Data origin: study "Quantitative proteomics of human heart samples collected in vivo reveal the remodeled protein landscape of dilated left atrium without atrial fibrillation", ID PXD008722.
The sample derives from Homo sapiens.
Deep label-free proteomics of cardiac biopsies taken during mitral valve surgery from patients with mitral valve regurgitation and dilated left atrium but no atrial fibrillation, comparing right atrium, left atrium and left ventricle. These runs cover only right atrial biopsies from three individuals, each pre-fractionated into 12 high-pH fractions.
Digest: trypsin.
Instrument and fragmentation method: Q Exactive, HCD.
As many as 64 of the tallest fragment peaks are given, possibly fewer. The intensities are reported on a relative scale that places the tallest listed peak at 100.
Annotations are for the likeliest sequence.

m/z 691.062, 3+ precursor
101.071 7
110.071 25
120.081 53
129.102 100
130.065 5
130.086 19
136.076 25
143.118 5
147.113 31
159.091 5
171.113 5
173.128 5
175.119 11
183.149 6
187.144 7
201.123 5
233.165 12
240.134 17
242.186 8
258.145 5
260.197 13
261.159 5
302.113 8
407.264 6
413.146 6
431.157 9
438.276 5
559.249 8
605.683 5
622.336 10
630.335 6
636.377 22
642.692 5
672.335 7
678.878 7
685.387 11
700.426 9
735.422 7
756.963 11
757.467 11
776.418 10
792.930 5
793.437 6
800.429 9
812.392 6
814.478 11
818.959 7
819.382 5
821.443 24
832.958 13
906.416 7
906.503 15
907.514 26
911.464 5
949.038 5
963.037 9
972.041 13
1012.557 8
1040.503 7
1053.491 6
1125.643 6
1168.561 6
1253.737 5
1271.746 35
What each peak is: 147.11 (y1 +K); 260.20 (y2 +L); 407.26 (y3 +F); 438.28 (y7++); 1271.75 (y11); 636.38 (y11++); 700.43 (y12++ +K); 756.96 (y13++ +L); 814.48 (y14++ +D); 907.51 (y15++ +W); 972.04 (y16++ +E); 258.15 (b2 +KE); 559.25 (b4 +WD); 672.34 (b5 +L); 800.43 (b6 +K); 776.42 (b13++); 832.96 (b14++ +I); 963.04 (b16++ +FL); 129.10 (y1-H2O); 130.09 (y1-NH3); 242.19 (y2-H2O); 1253.74 (y11-H2O); 240.13 (b2-H2O); 685.39 (parent-NH3+++); 233.17 (IF-CO internal); 261.16 (IF internal); 302.11 (WD internal); 413.15 (EWD-H2O internal); 431.16 (EWD internal); 101.07 (imm(Q)); 120.08 (imm(F)); 159.09 (imm(W)); 757.47 (y13++ isotope)
Peptide candidates:
1) KEWDLKPIADRAQIFLK	99%
Modified residues: none
Elemental formula: C97H155N25O25
Share of listed intensity explained: 67%
Cleavages seen: 11 of 16
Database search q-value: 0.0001
From protein: Delta-1-pyrroline-5-carboxylate dehydrogenase, mitochondrial (ALDH4A1, P30038)
Protein positions: 114-130
Observed mass: 2070.164 Da
Residues the ladder does not order: P7-D10, R11-Q13